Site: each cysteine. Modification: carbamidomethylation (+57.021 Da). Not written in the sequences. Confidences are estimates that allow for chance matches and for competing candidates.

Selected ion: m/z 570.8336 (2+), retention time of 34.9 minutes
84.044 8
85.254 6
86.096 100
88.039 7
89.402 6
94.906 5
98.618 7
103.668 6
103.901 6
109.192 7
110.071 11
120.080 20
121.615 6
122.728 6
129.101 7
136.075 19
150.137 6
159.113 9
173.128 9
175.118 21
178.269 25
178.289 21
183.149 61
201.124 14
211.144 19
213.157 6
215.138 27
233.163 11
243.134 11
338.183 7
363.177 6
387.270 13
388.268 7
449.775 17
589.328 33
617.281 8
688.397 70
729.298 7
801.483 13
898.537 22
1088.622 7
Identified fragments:
175.118 → y1
387.270 → y3
589.328 → y5
688.397 → y6
801.483 → y7
898.537 → y8
449.775 → y8²⁺
243.134 → b2
215.138 → a2
183.149 → int PI-CO
211.144 → int PI
213.157 → int IV
84.044 → imm E-H2O
86.096 → imm L/I
88.039 → imm D
Candidate sequences:
  LEPIVSDVIR 0.99
Formula: C51H89N13O16
Theoretical neutral mass: 1139.6550 Da
Mass error: -2.1 ppm
Matched intensity: 63%
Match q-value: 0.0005
Protein match: Cochlin (COCH, O43405)

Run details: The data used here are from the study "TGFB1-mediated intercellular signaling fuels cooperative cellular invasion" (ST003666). Taxonomy: Homo sapiens. Conditions of this sample: material: conditioned medium; strain: leader subpopulation. The digest was prepared with trypsin. The peptide ions were fragmented by HCD; the mass spectrometer was Thermo Orbitrap Fusion Lumos Tribrid.